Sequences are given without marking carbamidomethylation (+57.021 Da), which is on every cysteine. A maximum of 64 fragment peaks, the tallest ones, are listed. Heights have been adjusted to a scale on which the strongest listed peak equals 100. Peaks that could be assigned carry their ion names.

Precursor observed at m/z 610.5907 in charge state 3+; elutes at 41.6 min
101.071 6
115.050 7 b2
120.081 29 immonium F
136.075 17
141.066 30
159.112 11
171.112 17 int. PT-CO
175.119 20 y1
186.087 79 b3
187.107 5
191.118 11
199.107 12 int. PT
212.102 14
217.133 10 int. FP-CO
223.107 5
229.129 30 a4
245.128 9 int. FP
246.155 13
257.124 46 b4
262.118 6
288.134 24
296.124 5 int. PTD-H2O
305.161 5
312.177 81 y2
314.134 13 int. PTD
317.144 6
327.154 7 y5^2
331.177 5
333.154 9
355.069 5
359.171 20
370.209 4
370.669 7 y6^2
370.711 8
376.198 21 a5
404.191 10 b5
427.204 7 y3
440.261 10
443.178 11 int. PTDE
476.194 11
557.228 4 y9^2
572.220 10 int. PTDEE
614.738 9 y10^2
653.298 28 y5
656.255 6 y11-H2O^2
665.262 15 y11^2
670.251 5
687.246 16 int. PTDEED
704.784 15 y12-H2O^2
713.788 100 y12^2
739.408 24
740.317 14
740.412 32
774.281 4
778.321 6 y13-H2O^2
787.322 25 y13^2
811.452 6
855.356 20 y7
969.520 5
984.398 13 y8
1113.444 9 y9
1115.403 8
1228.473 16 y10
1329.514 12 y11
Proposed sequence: GGAAFPTDEEDSPEDHR
Reliability: 99%
Monoisotopic mass: 1828.7500 Da
Explained intensity: 69%
Cleavages seen: 14 of 16
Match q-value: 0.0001
Measured neutral mass: 1828.750 Da

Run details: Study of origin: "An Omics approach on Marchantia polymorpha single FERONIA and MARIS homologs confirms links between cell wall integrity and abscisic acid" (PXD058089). Organism(s): Marchantia polymorpha. Experimental condition: run type: fraction series; material: thallus with rhizoids; pooled conditions: Tak-1, Tak-2, Mpfer-1, Mpmri-1; extract: strong cation exchange fractionation; fraction: SCX fraction 5. Digestion protease: trypsin. Tandem mass spectra were obtained on Q Exactive Plus by means of HCD fragmentation.